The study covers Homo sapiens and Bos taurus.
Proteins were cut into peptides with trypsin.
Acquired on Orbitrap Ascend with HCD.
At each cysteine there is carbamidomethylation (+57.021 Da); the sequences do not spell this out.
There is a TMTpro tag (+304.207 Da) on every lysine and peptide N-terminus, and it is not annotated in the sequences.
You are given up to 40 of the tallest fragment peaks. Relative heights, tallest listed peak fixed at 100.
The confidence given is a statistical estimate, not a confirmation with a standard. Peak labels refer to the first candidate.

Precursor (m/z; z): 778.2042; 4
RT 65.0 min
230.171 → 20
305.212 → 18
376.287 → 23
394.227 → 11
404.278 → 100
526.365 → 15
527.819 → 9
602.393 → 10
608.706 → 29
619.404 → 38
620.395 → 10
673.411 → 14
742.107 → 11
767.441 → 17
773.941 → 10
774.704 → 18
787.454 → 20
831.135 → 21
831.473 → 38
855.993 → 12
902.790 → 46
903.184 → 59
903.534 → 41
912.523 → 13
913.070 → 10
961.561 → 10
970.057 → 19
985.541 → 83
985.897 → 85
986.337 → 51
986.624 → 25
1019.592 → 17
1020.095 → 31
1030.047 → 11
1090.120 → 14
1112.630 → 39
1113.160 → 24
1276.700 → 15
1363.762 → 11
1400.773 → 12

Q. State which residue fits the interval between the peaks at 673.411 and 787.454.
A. The spacing of 114.043 matches asparagine (N), whose residue mass is 114.043.

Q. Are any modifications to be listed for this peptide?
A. No reportable modification.

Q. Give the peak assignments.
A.
| m/z | ion |
|---|---|
| 619.404 | y3 |
| 855.993 | y9^2 |
| 608.706 | y10^3 |
| 970.057 | y11^2 |
| 1019.592 | y12^2 |
| 1112.630 | y14^2 |
| 742.107 | y14^3 |
| 404.278 | b1 |
| 673.411 | b4 |
| 787.454 | b5 |
| 1030.047 | b16^2 |
| 831.135 | b17^3 |
| 903.534 | y10-18^2 |
| 376.287 | a1 |
| 773.941 | p-17^4 |
| 305.212 | whole tag |
| 831.473 | b17^3+i |
| 1020.095 | y12^2+i |

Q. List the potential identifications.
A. VPTANVSVVDLTCRLEKPAK [confident, 99%]